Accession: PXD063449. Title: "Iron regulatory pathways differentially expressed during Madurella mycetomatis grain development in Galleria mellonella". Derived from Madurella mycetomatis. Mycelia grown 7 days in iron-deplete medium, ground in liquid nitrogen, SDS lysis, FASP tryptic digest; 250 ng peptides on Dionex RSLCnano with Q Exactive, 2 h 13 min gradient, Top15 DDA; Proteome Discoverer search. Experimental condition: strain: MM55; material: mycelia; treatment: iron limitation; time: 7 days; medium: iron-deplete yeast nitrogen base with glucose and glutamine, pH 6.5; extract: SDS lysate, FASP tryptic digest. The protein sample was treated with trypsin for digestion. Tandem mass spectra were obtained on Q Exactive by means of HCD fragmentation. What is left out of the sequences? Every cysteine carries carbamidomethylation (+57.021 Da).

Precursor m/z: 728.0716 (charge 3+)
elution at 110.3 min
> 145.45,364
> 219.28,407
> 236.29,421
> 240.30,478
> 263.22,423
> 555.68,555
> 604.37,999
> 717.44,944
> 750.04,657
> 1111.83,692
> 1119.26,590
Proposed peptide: QLILDGDYYLATVLAATLTK
Match confidence: 0.60
Could also be: none
Precursor neutral mass: 2181.193 Da
Ions assigned:
> 145.45,364 none
> 219.28,407 none
> 236.29,421 none
> 240.30,478 none
> 263.22,423 none
> 555.68,555 none
> 604.37,999 y6
> 717.44,944 y7
> 750.04,657 none
> 1111.83,692 none
> 1119.26,590 none